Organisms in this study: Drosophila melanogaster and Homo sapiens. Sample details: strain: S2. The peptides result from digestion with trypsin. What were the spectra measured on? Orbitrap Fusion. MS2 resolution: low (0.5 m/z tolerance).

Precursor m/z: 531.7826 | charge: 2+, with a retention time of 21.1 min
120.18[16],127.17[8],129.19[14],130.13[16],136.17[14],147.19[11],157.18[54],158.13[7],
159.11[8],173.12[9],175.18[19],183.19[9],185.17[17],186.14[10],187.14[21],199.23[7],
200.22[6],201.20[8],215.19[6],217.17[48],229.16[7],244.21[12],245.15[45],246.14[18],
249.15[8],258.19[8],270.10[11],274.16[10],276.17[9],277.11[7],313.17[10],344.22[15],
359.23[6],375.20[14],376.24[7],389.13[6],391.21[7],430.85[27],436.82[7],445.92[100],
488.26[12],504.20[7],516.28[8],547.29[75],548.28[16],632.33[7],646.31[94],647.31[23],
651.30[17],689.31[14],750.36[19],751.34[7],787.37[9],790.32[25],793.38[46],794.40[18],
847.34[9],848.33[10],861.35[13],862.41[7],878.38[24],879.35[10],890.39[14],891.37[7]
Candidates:
  GDPFVTSALR | 98%
PTMs: none
Monoisotopic mass: 1061.5506 Da
Intensity explained: 46%
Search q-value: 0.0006
Species: Drosophila melanogaster
Stretches of unproven order: G1-D2, T6-S7, A8-L9
Annotated peaks:
120.18[16] "none",127.17[8] "none",129.19[14] "none",130.13[16] "none",136.17[14] "none",147.19[11] "none",157.18[54] "y1-H2O",158.13[7] "none",
159.11[8] "none",173.12[9] "b2",175.18[19] "y1",183.19[9] "none",185.17[17] "none",186.14[10] "none",187.14[21] "none",199.23[7] "none",
200.22[6] "none",201.20[8] "none",215.19[6] "none",217.17[48] "none",229.16[7] "none",244.21[12] "none",245.15[45] "none",246.14[18] "none",
249.15[8] "none",258.19[8] "none",270.10[11] "b3 or y2-H2O",274.16[10] "y5^2",276.17[9] "none",277.11[7] "none",313.17[10] "none",344.22[15] "none",
359.23[6] "y3",375.20[14] "none",376.24[7] "none",389.13[6] "a4",391.21[7] "none",430.85[27] "none",436.82[7] "y8-H2O^2",445.92[100] "y8^2",
488.26[12] "none",504.20[7] "none",516.28[8] "b5",547.29[75] "y5",548.28[16] "y5 M+1",632.33[7] "none",646.31[94] "y6",647.31[23] "y6 M+1",
651.30[17] "none",689.31[14] "none",750.36[19] "none",751.34[7] "none",787.37[9] "none",790.32[25] "none",793.38[46] "y7",794.40[18] "y7 M+1",
847.34[9] "none",848.33[10] "none",861.35[13] "none",862.41[7] "none",878.38[24] "none",879.35[10] "none",890.39[14] "y8",891.37[7] "y8 M+1"